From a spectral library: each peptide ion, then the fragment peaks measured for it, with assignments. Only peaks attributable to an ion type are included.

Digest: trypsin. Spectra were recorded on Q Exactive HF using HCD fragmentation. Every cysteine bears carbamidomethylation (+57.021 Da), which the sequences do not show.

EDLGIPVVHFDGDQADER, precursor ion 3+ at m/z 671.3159
<peaks>
742.8409(100.00) y13++
304.1613(61.67) y2+
197.1285(49.80) int. PV
1052.4270(48.85) y9+
245.0766(42.55) b2+
595.2470(40.55) y10++
1189.4843(36.72) y10+
340.1493(35.86) b3-H2O+
397.1716(33.54) b4-H2O+
169.1335(29.69) int. PV-CO
905.3569(28.25) y8+
110.0717(28.10) Imm-H
227.0662(23.88) b2-H2O+
790.3336(22.78) y7+
644.7814(20.69) y11++
102.0554(20.23) a1+
143.1179(19.92) int. LG-CO
433.2563(18.38) int. PVVH
217.0822(15.92) a2+
237.1344(15.69) int. VH
415.1819(15.27) b4+
618.2846(15.12) y5+
175.1189(14.66) y1+
1288.5519(12.47) y11+
296.1969(12.01) int. PVV
286.1381(8.40) int. DLG
285.1361(8.10) int. HF
827.8997(6.85) y15++
209.1398(6.57) int. VH-CO
171.1125(6.02) int. LG
120.0811(5.16) Imm-F
580.3226(4.55) int. PVVHF
884.4333(4.47) y16++
257.1384(4.45) int. HF-CO
384.2032(3.80) int. VHF
268.1659(3.39) int. GIP
358.1616(3.27) b3+
367.2325(3.07) int. GIPV
490.2239(3.06) y4+
</peaks>
Match confidence: 0.99

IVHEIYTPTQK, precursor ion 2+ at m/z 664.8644
<peaks>
558.7878(100.00) y9++
110.0717(83.01) Imm-H
473.2719(45.90) y4+
979.5098(39.33) y8+
267.1083(39.14) int. HE
479.2610(35.38) b4+
129.1026(25.49) y1-H2O+
258.1438(23.11) y2-NH3+
350.2205(22.24) b3+
185.1653(21.02) a2+
856.4545(20.57) b7+
850.4576(17.58) y7+
1116.5657(15.78) y9+
136.0755(14.53) Imm-Y
608.3272(14.07) y10++
275.1731(13.13) y2+
</peaks>
Match confidence: 0.99

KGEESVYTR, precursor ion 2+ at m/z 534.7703
<peaks>
940.4373(100.00) y8+
175.1193(31.67) y1+
526.2576(28.41) precursor-NH3++
754.3695(22.17) y6+
625.3333(20.28) y5+
883.4156(17.72) y7+
136.0759(11.63) Imm-Y
169.0977(10.28) b2-NH3+
101.1079(10.26) a1+
439.2299(9.72) y3+
158.0926(8.97) y1-NH3+
538.2981(8.33) y4+
186.1242(8.12) b2+
102.0557(7.46) Imm-E
525.7642(7.06) precursor-H2O++
187.0712(6.12) int. GE
922.4188(5.89) y8-H2O+
422.2035(5.71) y3-NH3+
259.1402(5.63) y2-NH3+
297.1570(5.48) b3-H2O+
315.1662(4.52) b3+
276.1631(3.97) y2+
112.0872(3.89) Imm-R-NH3
865.4072(3.47) y7-H2O+
</peaks>
Match confidence: 0.99